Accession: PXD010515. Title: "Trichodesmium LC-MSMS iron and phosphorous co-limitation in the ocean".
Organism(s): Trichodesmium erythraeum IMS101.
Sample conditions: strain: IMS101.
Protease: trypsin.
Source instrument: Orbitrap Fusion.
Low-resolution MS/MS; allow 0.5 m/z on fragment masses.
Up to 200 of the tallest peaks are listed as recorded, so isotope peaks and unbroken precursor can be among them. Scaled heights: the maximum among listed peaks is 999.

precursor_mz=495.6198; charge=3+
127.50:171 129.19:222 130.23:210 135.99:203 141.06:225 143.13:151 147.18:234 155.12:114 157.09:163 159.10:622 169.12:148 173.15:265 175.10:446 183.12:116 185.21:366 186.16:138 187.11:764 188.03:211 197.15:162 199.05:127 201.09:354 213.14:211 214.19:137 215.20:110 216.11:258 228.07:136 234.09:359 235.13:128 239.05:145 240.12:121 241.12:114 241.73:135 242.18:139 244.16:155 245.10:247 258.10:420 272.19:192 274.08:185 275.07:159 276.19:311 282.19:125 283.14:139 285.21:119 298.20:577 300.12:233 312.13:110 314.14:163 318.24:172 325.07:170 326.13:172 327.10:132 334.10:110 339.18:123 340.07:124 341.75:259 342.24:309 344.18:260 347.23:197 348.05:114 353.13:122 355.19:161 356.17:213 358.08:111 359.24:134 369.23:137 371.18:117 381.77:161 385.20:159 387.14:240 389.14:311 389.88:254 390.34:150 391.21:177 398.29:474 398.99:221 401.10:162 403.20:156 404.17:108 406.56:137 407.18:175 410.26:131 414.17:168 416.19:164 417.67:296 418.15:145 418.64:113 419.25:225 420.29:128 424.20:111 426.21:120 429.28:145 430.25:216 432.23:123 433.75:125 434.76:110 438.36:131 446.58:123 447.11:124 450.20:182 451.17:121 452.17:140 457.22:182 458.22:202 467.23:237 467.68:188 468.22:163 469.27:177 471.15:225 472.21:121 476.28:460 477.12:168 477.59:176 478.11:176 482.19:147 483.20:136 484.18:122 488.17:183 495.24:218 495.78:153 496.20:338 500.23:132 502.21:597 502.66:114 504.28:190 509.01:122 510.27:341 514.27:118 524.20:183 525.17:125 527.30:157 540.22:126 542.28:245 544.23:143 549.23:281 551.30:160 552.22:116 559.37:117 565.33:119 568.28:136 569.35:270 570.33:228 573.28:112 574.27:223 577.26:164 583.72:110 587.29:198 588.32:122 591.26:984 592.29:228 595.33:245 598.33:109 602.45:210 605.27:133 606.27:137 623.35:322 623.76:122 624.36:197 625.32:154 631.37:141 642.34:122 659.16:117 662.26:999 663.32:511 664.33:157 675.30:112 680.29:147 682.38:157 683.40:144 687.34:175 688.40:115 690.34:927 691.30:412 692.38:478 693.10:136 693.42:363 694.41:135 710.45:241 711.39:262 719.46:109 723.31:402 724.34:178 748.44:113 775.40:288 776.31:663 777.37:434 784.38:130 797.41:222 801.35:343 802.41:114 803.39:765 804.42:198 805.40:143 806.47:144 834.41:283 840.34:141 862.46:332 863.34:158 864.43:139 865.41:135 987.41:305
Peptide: GKRPALSLGESLEK
ID confidence: high, 99%
Modified residues: none | Formula: C64H113N19O21 | Monoisotopic mass: 1483.8358 Da | Matched intensity: 12% | Protein: Putative sensor protein (Tery_4298, Q10WT1) | Protein positions: 399-412 | Taxon: Trichodesmium erythraeum | Precursor neutral mass: 1483.838 Da | Residues whose order the peaks leave open: G1-R3, P4-A5, G9-E10
Annotated peaks: 147.18 y(1), 276.19 y(2), 342.24 b(3), 389.14 y(3), 476.28 y(4), 477.12 y(4) M+1, 510.27 b(5), 605.27 y(5) or b(12)++, 623.35 b(6), 662.26 y(6), 663.32 y(6) M+1, 710.45 b(7), 775.40 y(7), 862.46 y(8), 863.34 y(8) M+1